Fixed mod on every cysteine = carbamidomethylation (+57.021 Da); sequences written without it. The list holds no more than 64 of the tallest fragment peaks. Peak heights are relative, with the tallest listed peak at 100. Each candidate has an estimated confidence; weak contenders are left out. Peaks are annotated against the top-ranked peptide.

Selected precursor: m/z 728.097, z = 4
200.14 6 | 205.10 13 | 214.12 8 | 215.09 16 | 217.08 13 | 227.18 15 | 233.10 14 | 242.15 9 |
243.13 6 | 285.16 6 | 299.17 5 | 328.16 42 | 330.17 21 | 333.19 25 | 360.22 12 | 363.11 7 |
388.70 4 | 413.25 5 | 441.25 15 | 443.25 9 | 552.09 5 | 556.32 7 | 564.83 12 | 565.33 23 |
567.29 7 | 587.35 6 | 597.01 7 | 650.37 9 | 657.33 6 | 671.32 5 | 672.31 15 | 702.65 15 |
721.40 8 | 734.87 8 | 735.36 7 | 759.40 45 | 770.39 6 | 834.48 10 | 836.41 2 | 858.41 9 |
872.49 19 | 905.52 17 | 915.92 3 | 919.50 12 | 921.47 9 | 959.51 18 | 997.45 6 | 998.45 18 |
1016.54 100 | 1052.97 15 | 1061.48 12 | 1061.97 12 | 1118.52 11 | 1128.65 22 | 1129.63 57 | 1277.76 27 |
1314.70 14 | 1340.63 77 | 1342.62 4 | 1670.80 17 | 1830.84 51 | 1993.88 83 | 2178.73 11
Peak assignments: 333.19 = y2 +WK; 672.31 = y5 +HSD; 858.41 = y7 +SV; 1340.63 = y12; 734.87 = y13²⁺ +K; 770.39 = y14²⁺ +A; 1670.80 = y15 +M; 1830.84 = y16 +C; 915.92 = y16²⁺; 1993.88 = y17 +Y; 997.45 = y17²⁺; 1061.48 = y18²⁺ +Q; 233.10 = b2 +MT; 1052.97 = y18-NH3²⁺; 215.09 = b2-H2O; 328.16 = b3-H2O; 657.33 = b6-H2O; 205.10 = a2; 330.17 = internal ISE; 363.11 = internal CMA; 443.25 = internal ISEL
Peptide matches:
  MTISELLQYCMAKPGAEQSVHSDWK - fairly high
PTMs: only the fixed ones; Share of listed intensity explained: 42%; Bond coverage: 11 of 24; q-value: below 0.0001; Observed mass: 2908.359 Da; Order not shown by the fragments: M1-T2, I3-L7, P14-Q18, S19-V20, H21-D23, W24-K25
Likely co-fragmented peptide: RGVLKPGVELVEPTSGNTGIALAYVAAAR (4+), giving 650.37 = y6; 721.40 = y7; 834.48 = y8; 905.52 = y9; 1277.76 = b12

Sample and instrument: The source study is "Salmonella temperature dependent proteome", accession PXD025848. The sample is from Salmonella enterica subsp. enterica serovar Typhimurium str. 14028S. Recorded for this sample: strain: 14028s (NCTC 12023); genotype: wild type; material: whole cell lysate; treatment: growth temperature 20 °C; medium: LB medium. Proteins were subjected to digestion with trypsin. Acquisition instrument: Q Exactive.